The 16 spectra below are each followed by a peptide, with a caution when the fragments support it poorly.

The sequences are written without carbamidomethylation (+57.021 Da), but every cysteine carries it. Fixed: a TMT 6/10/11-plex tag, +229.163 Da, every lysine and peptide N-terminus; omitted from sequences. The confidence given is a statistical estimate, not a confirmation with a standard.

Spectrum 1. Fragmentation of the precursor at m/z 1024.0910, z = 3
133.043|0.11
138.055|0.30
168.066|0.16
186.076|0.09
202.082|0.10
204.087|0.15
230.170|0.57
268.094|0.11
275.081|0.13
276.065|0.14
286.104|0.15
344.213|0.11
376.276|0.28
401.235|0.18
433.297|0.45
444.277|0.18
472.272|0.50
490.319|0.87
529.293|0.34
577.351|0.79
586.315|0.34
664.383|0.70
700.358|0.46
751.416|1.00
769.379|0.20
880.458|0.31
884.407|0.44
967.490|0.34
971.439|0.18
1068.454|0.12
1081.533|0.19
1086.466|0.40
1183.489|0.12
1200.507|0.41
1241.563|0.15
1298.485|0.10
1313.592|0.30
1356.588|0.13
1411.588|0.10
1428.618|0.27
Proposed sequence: GGGAGGNS(+79.97)DSDNLDSTDCNSESSSGGK (probable); alternatively GGGAGGNSDS(+79.97)DNLDSTDCNSESSSGGK (outside chance)
The doubt is over which residue is modified.
Intensity explained: 89%
Protein match: Ankyrin repeat and KH domain-containing protein 1 (ANKHD1, Q8IWZ3)
Position in protein: 1584-1610
Order not shown by the fragments: G1-G2, S8-N12, L13-T16
Fragment assignments (best match): 376.28 = y1 +K | 433.30 = y2 +G | 490.32 = y3 +G | 577.35 = y4 +S | 664.38 = y5 +S | 751.42 = y6 +S | 880.46 = y7 +E | 967.49 = y8 +S | 1081.53 = y9 +N | 1241.56 = y10 +C | 1356.59 = y11 +D | 344.21 = b2 +GG | 401.24 = b3 +G | 472.27 = b4 +A | 529.29 = b5 +G | 586.32 = b6 +G | 700.36 = b7 +N | 1298.49 = b12 | 769.38 = b8-H3PO4 | 884.41 = b9-H3PO4 | 971.44 = b10-H3PO4 | 1086.47 = b11-H3PO4 | 1200.51 = b12-H3PO4 | 1313.59 = b13-H3PO4 | 1428.62 = b14-H3PO4 | 444.28 = a4 | 202.08 = internal-NS | 275.08 = internal-CN | 276.07 = internal-DC | 133.04 = C(cam) immonium | 230.17 = tag ion

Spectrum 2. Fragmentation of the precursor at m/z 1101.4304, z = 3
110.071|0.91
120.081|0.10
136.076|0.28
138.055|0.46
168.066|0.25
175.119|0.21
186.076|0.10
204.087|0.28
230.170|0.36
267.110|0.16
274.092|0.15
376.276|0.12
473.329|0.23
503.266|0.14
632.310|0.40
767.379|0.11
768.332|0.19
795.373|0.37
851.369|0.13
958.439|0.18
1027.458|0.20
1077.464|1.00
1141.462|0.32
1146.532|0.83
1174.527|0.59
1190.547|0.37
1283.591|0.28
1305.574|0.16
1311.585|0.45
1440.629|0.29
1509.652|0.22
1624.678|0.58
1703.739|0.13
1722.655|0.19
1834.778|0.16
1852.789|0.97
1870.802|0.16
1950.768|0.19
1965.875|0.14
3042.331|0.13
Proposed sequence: GSEEYYS(+79.97)FHES(+79.97)DLDLPEM(+15.99)GSGSMSSR (secure)
Intensity explained: 58%
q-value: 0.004
Protein match: Keratinocyte differentiation factor 1 (KDF1, Q8NAX2)
Position in protein: 212-237
Order not shown by the fragments: G1-E3, S7-L15, P16-M18, G19-S25
Fragment assignments: 175.12 = y1 +R | 768.33 = y8 | 1141.46 = y11 +PEM(+15.99) | 503.27 = b3 +GSE | 632.31 = b4 +E | 795.37 = b5 +Y | 958.44 = b6 +Y | 851.37 = y9-CH4SO | 1077.46 = y11-CH4SO | 1190.55 = y12-CH4SO | 1305.57 = y13-CH4SO | 1027.46 = b7-H3PO4 | 1174.53 = b8-H3PO4 | 1311.59 = b9-H3PO4 | 1440.63 = b10-H3PO4 | 1722.66 = b12-H3PO4 | 1950.77 = b14-H3PO4 | 767.38 = a5 | 267.11 = internal-HE | 110.07 = H immonium | 120.08 = F immonium | 136.08 = Y immonium | 230.17 = tag ion

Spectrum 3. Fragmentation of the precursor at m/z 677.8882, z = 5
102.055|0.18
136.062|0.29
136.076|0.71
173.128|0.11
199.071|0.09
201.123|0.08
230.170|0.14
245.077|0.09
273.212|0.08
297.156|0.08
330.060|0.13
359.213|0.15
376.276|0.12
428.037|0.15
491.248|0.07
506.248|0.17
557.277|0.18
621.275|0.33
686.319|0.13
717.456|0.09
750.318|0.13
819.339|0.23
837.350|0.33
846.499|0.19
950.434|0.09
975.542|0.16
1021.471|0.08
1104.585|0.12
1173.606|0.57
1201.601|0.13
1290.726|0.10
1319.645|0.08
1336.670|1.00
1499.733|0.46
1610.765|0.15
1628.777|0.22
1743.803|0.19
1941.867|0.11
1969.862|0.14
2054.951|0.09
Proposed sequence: EM(+15.99)DESLANLS(+79.97)EDEYYS(+79.97)EEERNAK (secure)
Intensity explained: 79%
Protein match: Lysine-specific histone demethylase 1A (KDM1A, O60341)
Position in protein: 122-144
Order not shown by the fragments: N8-S16, R20-A22
Fragment assignments: 376.28 = y1 +K | 717.46 = y4 +RNA | 846.50 = y5 +E | 975.54 = y6 +E | 1104.59 = y7 +E | 359.21 = b1 +E | 506.25 = b2 +M(+15.99) | 621.28 = b3 +D | 750.32 = b4 +E | 837.35 = b5 +S | 950.43 = b6 +L | 1021.47 = b7 +A | 1173.61 = y8-H3PO4 | 1336.67 = y9-H3PO4 | 1499.73 = y10-H3PO4 | 1628.78 = y11-H3PO4 | 1743.80 = y12-H3PO4 | 557.28 = b3-CH4SO | 686.32 = b4-CH4SO | 819.34 = b5-H2O | 173.13 = internal-SL-CO | 201.12 = internal-SL | 245.08 = internal-DE | 102.06 = E immonium | 136.08 = Y immonium | 230.17 = tag ion

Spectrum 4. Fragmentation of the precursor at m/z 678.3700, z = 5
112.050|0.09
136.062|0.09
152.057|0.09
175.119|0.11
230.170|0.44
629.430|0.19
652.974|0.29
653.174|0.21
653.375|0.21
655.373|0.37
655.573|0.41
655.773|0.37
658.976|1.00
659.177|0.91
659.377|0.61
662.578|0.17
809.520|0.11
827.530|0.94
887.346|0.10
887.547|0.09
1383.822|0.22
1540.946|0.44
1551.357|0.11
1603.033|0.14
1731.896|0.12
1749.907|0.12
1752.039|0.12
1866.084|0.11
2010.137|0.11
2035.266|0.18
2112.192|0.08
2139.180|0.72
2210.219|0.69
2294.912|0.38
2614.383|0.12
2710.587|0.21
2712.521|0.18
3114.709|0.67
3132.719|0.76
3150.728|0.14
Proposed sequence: KFSGFSAKPNNSGEAPSS(+79.97)PTPKR (favoured); alternatively KFSGFSAKPNNSGEAPS(+79.97)SPTPKR (outside chance)
The doubt is over which residue is modified.
Protein match: DNA ligase 3 (LIG3, P49916)
Position in protein: 225-247
Fragment assignments (best match): 175.12 = y1 +R | 629.43 = y3 +PK | 827.53 = y5 +PT | 1540.95 = b8 | 1752.04 = b10 +PN | 1866.08 = b11 +N | 2010.14 = b13 +SG | 2139.18 = b14 +E | 2210.22 = b15 +A | 809.52 = y5-H2O | 1749.91 = y15-H3PO4 | 230.17 = tag ion

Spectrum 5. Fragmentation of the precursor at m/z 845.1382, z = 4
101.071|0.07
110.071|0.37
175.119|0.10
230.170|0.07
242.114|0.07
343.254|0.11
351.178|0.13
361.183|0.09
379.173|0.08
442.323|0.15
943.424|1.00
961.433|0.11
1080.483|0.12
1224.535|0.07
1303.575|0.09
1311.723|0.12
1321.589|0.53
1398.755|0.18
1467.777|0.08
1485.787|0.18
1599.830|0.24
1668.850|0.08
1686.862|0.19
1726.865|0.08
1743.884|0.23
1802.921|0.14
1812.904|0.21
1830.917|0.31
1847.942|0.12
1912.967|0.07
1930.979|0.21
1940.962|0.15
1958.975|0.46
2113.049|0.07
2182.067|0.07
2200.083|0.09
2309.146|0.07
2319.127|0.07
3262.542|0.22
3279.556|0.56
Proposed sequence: LVPRPGSGSSSGSSNSGSQPGSHPGSQSGS(+79.97)GER (uncertain); alternatively LVPRPGSGSSSGSSNSGSQPGSHPGSQS(+79.97)GSGER (outside chance); alternatively LVPRPGSGSSSGSSNSGSQPGSHPGS(+79.97)QSGSGER (outside chance)
The doubt is over which residue is modified.
Protein match: Mitogen-activated protein kinase kinase kinase kinase 4 (MAP4K4, O95819)
Position in protein: 671-703
Fragment assignments (best match): 175.12 = y1 +R | 361.18 = y3 +GE | 343.25 = b1 +L | 442.32 = b2 +V | 1311.72 = b12 | 1398.76 = b13 +S | 1485.79 = b14 +S | 1599.83 = b15 +N | 1686.86 = b16 +S | 1743.88 = b17 +G | 1830.92 = b18 +S | 1958.98 = b19 +Q | 2113.05 = b21 +PG | 2200.08 = b22 +S | 943.42 = y10-H3PO4 | 1080.48 = y11-H3PO4 | 1224.54 = y13-H3PO4 | 1321.59 = y14-H3PO4 | 1467.78 = b14-H2O | 1668.85 = b16-H2O | 1726.87 = b17-NH3 | 1812.90 = b18-H2O | 1940.96 = b19-H2O | 2182.07 = b22-H2O | 2319.13 = b23-H2O | 1802.92 = a18 | 1930.98 = a19 | 242.11 = internal-PGS | 379.17 = internal-PGSH | 101.07 = Q immonium | 110.07 = H immonium | 230.17 = tag ion

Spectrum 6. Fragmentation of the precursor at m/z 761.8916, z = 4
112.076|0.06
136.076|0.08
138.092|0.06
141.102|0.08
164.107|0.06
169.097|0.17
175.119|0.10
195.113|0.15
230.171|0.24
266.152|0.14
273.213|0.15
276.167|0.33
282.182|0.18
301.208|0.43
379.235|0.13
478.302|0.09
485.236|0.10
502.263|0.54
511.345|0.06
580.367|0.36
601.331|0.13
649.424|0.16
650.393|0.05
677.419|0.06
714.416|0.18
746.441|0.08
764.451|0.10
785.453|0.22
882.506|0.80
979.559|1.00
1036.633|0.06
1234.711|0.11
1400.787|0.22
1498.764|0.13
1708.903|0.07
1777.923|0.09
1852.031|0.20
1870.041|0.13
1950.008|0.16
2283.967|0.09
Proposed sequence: APLS(+79.97)PSLNSRPS(+79.97)PISATPPALVPETR (favoured); alternatively APLS(+79.97)PSLNSRPSPISAT(+79.97)PPALVPETR (outside chance)
The doubt is over which residue is modified.
Protein match: F-box only protein 42 (FBXO42, Q6P3S6)
Position in protein: 362-387
Fragment assignments (best match): 175.12 = y1 +R | 276.17 = y2 +T | 502.26 = y4 +PE | 601.33 = y5 +V | 714.42 = y6 +L | 785.45 = y7 +A | 882.51 = y8 +P | 979.56 = y9 +P | 301.21 = b1 +A | 511.35 = b3 +PL | 485.24 = y4-NH3 | 580.37 = b4-H3PO4 | 677.42 = b5-H3PO4 | 764.45 = b6-H3PO4 | 1234.71 = b10-H3PO4 | 1498.76 = b12-H3PO4 | 1708.90 = b14-H3PO4 | 273.21 = a1 | 141.10 = internal-PA-CO | 169.10 = internal-PA | 195.11 = internal-PP | 266.15 = internal-PPA | 282.18 = internal-PAL | 379.24 = internal-PPAL | 478.30 = internal-PPALV | 230.17 = tag ion

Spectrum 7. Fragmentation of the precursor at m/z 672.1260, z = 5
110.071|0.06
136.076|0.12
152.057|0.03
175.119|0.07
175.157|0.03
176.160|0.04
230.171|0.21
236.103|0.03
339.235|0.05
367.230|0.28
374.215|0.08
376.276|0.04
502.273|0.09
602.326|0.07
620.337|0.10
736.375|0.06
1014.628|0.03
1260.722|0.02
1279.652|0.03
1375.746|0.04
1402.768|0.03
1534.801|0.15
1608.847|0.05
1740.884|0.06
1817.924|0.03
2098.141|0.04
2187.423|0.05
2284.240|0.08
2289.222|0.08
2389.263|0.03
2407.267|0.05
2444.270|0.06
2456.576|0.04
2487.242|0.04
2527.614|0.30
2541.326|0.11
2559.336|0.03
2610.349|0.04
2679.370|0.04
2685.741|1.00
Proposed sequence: HPSS(+79.97)PCSVKHS(+79.97)PTRETLTYAQAQR (favoured); alternatively HPS(+79.97)SPCSVKHS(+79.97)PTRETLTYAQAQR (outside chance)
The doubt is over which residue is modified.
Protein match: Bromodomain-containing protein 1 (BRD1, O95696)
Position in protein: 15-38
Fragment assignments (best match): 175.12 = y1 +R | 374.22 = y3 +AQ | 502.27 = y4 +Q | 736.38 = y6 +YA | 1534.80 = y13 | 367.23 = b1 +H | 1740.88 = y15-H3PO4 | 2098.14 = y16-H3PO4 | 2284.24 = y18-H3PO4 | 2444.27 = y19-H3PO4 | 2541.33 = y20-H3PO4 | 620.34 = b4-H3PO4 | 339.24 = a1 | 110.07 = H immonium | 136.08 = Y immonium | 230.17 = tag ion

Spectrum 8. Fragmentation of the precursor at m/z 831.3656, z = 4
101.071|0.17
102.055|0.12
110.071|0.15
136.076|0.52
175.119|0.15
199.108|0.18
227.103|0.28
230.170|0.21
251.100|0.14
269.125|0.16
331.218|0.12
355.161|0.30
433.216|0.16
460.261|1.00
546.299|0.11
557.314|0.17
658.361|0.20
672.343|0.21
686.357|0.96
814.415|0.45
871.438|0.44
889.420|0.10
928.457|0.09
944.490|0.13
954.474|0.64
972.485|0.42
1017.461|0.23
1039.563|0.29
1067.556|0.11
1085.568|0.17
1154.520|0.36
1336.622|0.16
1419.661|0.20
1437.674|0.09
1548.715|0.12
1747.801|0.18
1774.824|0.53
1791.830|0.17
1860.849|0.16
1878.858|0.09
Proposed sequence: TEPEQGTLYS(+79.97)PEQTSLHESEGS(+79.97)LGNSR (favoured); alternatively TEPEQGTLYSPEQTS(+79.97)LHESEGS(+79.97)LGNSR (outside chance); alternatively TEPEQGTLYSPEQT(+79.97)SLHESEGS(+79.97)LGNSR (outside chance); alternatively TEPEQGTLYS(+79.97)PEQTSLHES(+79.97)EGSLGNSR (outside chance)
The doubt is over which residue is modified.
Protein match: Plakophilin-4 (PKP4, Q99569)
Position in protein: 118-144
Fragment assignments (best match): 175.12 = y1 +R | 433.22 = y4 +GNS | 546.30 = y5 +L | 331.22 = b1 +T | 460.26 = b2 +E | 557.31 = b3 +P | 686.36 = b4 +E | 814.42 = b5 +Q | 871.44 = b6 +G | 972.49 = b7 +T | 1085.57 = b8 +L | 672.34 = y7-H3PO4 | 1017.46 = y10-H3PO4 | 1154.52 = y11-H3PO4 | 954.47 = b7-H2O | 1067.56 = b8-H2O | 658.36 = a4 | 944.49 = a7 | 199.11 = internal-EP-CO | 227.10 = internal-EP | 355.16 = internal-PEQ | 101.07 = Q immonium | 102.06 = E immonium | 110.07 = H immonium | 136.08 = Y immonium | 230.17 = tag ion

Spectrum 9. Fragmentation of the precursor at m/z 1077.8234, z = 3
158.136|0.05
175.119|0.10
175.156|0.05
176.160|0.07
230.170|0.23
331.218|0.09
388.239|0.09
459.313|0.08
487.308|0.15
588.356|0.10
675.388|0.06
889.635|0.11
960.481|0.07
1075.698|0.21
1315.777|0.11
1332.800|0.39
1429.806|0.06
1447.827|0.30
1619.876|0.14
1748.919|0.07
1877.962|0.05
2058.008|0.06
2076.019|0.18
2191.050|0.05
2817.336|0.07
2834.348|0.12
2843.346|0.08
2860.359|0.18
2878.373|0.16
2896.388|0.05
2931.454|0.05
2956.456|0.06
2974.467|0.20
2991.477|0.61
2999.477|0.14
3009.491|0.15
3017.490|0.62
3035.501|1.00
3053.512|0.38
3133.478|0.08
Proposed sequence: TGVTSTS(+79.97)DS(+79.97)EEEGDDQEGEKKR (uncertain); alternatively TGVTST(+79.97)SDS(+79.97)EEEGDDQEGEKKR (uncertain)
The doubt is over which residue is modified.
Protein match: PC4 and SFRS1-interacting protein (PSIP1, O75475)
Position in protein: 267-288
Fragment assignments (best match): 175.12 = y1 +R | 889.64 = y3 +KK | 1075.70 = y5 +GE | 1332.80 = y7 +QE | 1447.83 = y8 +D | 1619.88 = y10 +GD | 1748.92 = y11 +E | 1877.96 = y12 +E | 331.22 = b1 +T | 388.24 = b2 +G | 487.31 = b3 +V | 588.36 = b4 +T | 675.39 = b5 +S | 1315.78 = y7-NH3 | 1429.81 = y8-H2O | 2076.02 = y14-H3PO4 | 2191.05 = y15-H3PO4 | 960.48 = b8-H3PO4 | 459.31 = a3 | 230.17 = tag ion

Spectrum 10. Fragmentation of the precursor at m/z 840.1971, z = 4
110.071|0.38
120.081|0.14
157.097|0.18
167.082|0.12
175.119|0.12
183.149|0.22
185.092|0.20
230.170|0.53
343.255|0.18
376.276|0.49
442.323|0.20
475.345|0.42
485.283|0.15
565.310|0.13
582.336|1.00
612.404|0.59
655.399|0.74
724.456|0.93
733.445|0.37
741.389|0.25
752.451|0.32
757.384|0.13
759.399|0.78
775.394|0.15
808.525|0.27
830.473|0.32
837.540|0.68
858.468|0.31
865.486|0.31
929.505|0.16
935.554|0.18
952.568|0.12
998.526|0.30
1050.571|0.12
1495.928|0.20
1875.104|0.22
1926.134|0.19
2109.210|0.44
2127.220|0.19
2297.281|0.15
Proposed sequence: IVSGS(+79.97)PISTPS(+79.97)PSPLPRTPTSTPVHVK (outside chance); alternatively IVSGS(+79.97)PISTPSPS(+79.97)PLPRTPTSTPVHVK (outside chance); alternatively IVSGS(+79.97)PISTPSPSPLPRTPTST(+79.97)PVHVK (outside chance); alternatively IVSGS(+79.97)PIST(+79.97)PSPSPLPRTPTSTPVHVK (outside chance)
The doubt is over which residue is modified.
Fragment assignments (best match): 376.28 = y1 +K | 475.35 = y2 +V | 612.40 = y3 +H | 808.53 = y5 +PV | 343.26 = b1 +I | 442.32 = b2 +V | 2109.21 = y18-H3PO4 | 2297.28 = y20-H3PO4 | 655.40 = b5-H3PO4 | 752.45 = b6-H3PO4 | 952.57 = b8-H3PO4 | 110.07 = H immonium | 230.17 = tag ion

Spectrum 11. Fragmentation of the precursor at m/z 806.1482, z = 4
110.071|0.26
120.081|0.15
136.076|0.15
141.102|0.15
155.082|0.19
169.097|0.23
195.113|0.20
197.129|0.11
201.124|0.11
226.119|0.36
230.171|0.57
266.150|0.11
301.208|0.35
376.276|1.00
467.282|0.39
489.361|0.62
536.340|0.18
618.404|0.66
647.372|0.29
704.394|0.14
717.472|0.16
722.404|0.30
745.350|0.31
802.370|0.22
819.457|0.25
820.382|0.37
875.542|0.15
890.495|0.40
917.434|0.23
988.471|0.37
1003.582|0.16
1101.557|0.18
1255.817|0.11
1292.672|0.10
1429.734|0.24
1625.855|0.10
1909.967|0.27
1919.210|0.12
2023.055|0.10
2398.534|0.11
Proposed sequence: APS(+79.97)PTGPALISGAS(+79.97)PVHCAADGTVELK (probable); alternatively APS(+79.97)PTGPALIS(+79.97)GASPVHCAADGTVELK (outside chance)
The doubt is over which residue is modified.
Intensity explained: 85%
Protein match: Putative Polycomb group protein ASXL2 (ASXL2, Q76L83)
Position in protein: 832-858
Order not shown by the fragments: P2-G6, I10-A13, P15-H17, C18-D21, G22-T23
Fragment assignments (best match): 376.28 = y1 +K | 489.36 = y2 +L | 618.40 = y3 +E | 717.47 = y4 +V | 875.54 = y6 +GT | 1292.67 = y10 | 1625.86 = y13 +PVH | 301.21 = b1 +A | 820.38 = b6 | 917.43 = b7 +P | 988.47 = b8 +A | 1101.56 = b9 +L | 1429.73 = b13 | 1909.97 = y17-H3PO4 | 2023.06 = y18-H3PO4 | 467.28 = b3-H3PO4 | 745.35 = b5-H2O | 722.40 = b6-H3PO4 | 802.37 = b6-H2O | 819.46 = b7-H3PO4 | 890.50 = b8-H3PO4 | 1003.58 = b9-H3PO4 | 141.10 = internal-PA-CO | 155.08 = internal-GP | 169.10 = internal-PA | 197.13 = internal-PV | 201.12 = internal-IS | 226.12 = internal-GPA | 110.07 = H immonium | 230.17 = tag ion

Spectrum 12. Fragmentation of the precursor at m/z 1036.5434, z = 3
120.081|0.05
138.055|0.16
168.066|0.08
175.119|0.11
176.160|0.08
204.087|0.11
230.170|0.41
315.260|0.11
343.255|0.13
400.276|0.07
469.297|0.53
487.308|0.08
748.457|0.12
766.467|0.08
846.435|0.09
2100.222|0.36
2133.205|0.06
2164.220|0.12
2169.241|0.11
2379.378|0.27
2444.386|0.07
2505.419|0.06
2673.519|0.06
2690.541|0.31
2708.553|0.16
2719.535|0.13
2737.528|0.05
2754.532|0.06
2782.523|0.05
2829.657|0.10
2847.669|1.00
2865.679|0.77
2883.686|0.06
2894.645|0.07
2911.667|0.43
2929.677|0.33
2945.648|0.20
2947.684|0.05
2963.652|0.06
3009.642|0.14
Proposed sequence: IGS(+79.97)PLS(+79.97)PKKNSETSILQAM(+15.99)SR (uncertain); alternatively IGS(+79.97)PLSPKKNSETS(+79.97)ILQAM(+15.99)SR (outside chance); alternatively IGS(+79.97)PLSPKKNSETSILQAM(+15.99)S(+79.97)R (outside chance); alternatively IGS(+79.97)PLSPKKNSET(+79.97)SILQAM(+15.99)SR (outside chance)
The doubt is over which residue is modified.
Fragment assignments (best match): 175.12 = y1 +R | 2164.22 = y15 | 343.26 = b1 +I | 400.28 = b2 +G | 2100.22 = y15-CH4SO | 469.30 = b3-H3PO4 | 846.44 = b6-H3PO4 | 315.26 = a1 | 230.17 = tag ion

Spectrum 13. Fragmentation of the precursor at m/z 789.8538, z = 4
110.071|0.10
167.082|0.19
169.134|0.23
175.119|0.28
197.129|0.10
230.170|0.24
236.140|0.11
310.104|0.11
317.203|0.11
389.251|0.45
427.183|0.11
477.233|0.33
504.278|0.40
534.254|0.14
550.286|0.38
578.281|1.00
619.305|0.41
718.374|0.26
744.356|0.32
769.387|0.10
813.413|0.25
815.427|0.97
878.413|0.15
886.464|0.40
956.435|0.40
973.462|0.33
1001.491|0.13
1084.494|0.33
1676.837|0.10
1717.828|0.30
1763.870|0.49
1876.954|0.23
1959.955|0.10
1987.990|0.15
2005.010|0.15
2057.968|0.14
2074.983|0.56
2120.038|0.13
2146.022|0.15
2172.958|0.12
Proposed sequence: SCTPS(+79.97)PDQISHRAS(+79.97)LEDAPVDDLTR (favoured); alternatively SCTPS(+79.97)PDQIS(+79.97)HRASLEDAPVDDLTR (outside chance)
The doubt is over which residue is modified.
Protein match: Zinc finger CCCH-type antiviral protein 1 (ZC3HAV1, Q7Z2W4)
Position in protein: 271-295
Fragment assignments (best match): 175.12 = y1 +R | 389.25 = y3 +LT | 504.28 = y4 +D | 619.31 = y5 +D | 718.37 = y6 +V | 815.43 = y7 +P | 886.46 = y8 +A | 1001.49 = y9 +D | 317.20 = b1 +S | 477.23 = b2 +C | 578.28 = b3 +T | 1676.84 = y15-H3PO4 | 1763.87 = y16-H3PO4 | 1876.95 = y17-H3PO4 | 2005.01 = y18-H3PO4 | 2120.04 = y19-H3PO4 | 744.36 = b5-H3PO4 | 956.44 = b7-H3PO4 | 1084.49 = b8-H3PO4 | 2172.96 = b17-H3PO4 | 550.29 = a3 | 169.13 = internal-PV-CO | 197.13 = internal-PV | 427.18 = internal-PVDD | 110.07 = H immonium | 230.17 = tag ion

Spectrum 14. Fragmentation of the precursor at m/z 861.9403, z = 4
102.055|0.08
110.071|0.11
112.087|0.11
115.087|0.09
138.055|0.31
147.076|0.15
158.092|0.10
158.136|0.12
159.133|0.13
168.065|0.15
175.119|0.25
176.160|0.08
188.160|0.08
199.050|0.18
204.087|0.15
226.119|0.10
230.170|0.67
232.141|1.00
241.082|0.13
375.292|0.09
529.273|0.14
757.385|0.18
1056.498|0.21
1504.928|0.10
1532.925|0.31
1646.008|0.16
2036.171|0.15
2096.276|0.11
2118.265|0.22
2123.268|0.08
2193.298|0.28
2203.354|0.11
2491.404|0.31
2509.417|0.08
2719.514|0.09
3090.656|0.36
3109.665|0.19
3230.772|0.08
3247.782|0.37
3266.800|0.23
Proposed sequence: KTKTEQELPRPQS(+79.97)PSDLDS(+79.97)LDGR (probable)
Intensity explained: 46%
Protein match: Atrophin-1 (ATN1, P54259)
Position in protein: 89-111
Order not shown by the fragments: K1-E7, P9-D21
Fragment assignments: 175.12 = y1 +R | 232.14 = y2 +G | 1532.93 = b7 | 1646.01 = b8 +L | 158.09 = y1-NH3 | 529.27 = y5-H3PO4 | 757.39 = y7-H3PO4 | 1056.50 = y10-H3PO4 | 2193.30 = b13-H3PO4 | 1504.93 = a7 | 102.06 = E immonium | 112.09 = R-NH3 immonium | 230.17 = tag ion

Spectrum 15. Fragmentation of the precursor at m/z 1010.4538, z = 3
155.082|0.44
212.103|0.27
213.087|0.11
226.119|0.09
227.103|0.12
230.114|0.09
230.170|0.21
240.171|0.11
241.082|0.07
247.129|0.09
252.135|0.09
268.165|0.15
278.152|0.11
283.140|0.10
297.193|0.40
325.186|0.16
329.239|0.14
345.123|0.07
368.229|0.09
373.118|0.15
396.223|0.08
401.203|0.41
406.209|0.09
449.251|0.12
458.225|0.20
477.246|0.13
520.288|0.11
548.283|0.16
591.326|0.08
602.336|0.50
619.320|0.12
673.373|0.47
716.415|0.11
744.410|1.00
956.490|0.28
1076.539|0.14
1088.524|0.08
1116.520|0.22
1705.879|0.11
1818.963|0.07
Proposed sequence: VSADAAPDCPETSNQT(+79.97)PPGPGAAAGPGID (uncertain); alternatively VSADAAPDCPETS(+79.97)NQTPPGPGAAAGPGID (outside chance); alternatively VSADAAPDCPET(+79.97)SNQTPPGPGAAAGPGID (outside chance)
The doubt is over which residue is modified.
Protein match: tRNA (guanine(26)-N(2))-dimethyltransferase (TRMT1, Q9NXH9)
Position in protein: 631-659
Fragment assignments (best match): 247.13 = y2 +ID | 401.20 = y4 +PG | 458.23 = y5 +G | 1076.54 = y13 | 329.24 = b1 +V | 602.34 = b4 +SAD | 673.37 = b5 +A | 744.41 = b6 +A | 956.49 = b8 +PD | 1116.52 = b9 +C | 716.42 = a6 | 1088.52 = a9 | 155.08 = internal-PG | 212.10 = internal-GPG | 213.09 = internal-PD | 226.12 = internal-PGA | 227.10 = internal-PE | 252.14 = internal-PPG | 268.17 = internal-PGI | 283.14 = internal-GPGA | 325.19 = internal-GPGI | 373.12 = internal-PDC | 406.21 = internal-PPGPG | 477.25 = internal-PPGPGA | 230.17 = tag ion

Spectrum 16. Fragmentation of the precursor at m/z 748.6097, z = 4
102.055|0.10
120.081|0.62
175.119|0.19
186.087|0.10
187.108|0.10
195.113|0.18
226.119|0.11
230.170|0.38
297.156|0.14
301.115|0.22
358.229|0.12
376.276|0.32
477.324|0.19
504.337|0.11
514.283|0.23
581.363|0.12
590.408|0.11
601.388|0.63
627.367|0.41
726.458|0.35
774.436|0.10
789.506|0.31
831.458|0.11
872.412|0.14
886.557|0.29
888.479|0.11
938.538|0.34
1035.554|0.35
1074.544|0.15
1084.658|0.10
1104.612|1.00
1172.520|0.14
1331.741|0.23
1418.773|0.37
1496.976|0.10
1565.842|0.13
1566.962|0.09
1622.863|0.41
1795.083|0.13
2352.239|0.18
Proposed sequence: QS(+79.97)SIFGGADVGFSGGIPS(+79.97)PDKGHR (uncertain); alternatively QSS(+79.97)IFGGADVGFSGGIPS(+79.97)PDKGHR (uncertain)
The doubt is over which residue is modified.
Protein match: UV radiation resistance-associated gene protein (UVRAG, Q9P2Y5)
Position in protein: 481-504
Fragment assignments (best match): 175.12 = y1 +R | 726.46 = y4 +KGH | 938.54 = y6 +PD | 358.23 = b1 +Q | 872.41 = b5 | 1172.52 = b9 | 1104.61 = y8-H3PO4 | 1331.74 = y11-H3PO4 | 1418.77 = y12-H3PO4 | 1565.84 = y13-H3PO4 | 1622.86 = y14-H3PO4 | 514.28 = b3-H3PO4 | 627.37 = b4-H3PO4 | 774.44 = b5-H3PO4 | 831.46 = b6-H3PO4 | 888.48 = b7-H3PO4 | 1074.54 = b9-H3PO4 | 186.09 = internal-GGA | 301.12 = internal-GGAD | 120.08 = F immonium | 230.17 = tag ion

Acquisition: Taxonomy: Homo sapiens. The digesting enzyme was trypsin. The mass spectrometer was Q Exactive HF-X. Where isotope peaks gave a fragment's charge, it was converted to its singly charged m/z.